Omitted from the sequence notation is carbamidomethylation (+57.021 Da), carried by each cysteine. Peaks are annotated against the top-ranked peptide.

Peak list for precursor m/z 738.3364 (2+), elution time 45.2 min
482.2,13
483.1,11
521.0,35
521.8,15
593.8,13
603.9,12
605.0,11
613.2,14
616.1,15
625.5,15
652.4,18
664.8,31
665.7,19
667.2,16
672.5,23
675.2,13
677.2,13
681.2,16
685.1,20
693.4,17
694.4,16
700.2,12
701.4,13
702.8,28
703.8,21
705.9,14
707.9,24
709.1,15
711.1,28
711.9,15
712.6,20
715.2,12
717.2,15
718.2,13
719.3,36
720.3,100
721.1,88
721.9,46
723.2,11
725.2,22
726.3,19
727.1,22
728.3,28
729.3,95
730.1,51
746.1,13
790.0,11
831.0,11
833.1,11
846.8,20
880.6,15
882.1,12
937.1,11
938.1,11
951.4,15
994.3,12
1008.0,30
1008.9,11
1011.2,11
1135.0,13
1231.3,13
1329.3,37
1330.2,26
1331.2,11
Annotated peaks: 482.2 y4; 652.4 y6; 994.3 b9; 677.2 b6-H2O; 729.3 precursor-H2O(2+)
Proposed peptide: DYGEETEGLHVVQ
Probability correct: 95%
Modifications: none
Elemental formula: C63H94N16O25
Explained intensity: 11%
Bond coverage: 2 of 12
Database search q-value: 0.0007
Measured neutral mass: 1474.658 Da
Specificity: one end was not made by the enzyme

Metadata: Protein cleavage by trypsin. MS2 fragmentation method: CID. MS2 resolution: low (0.5 m/z tolerance).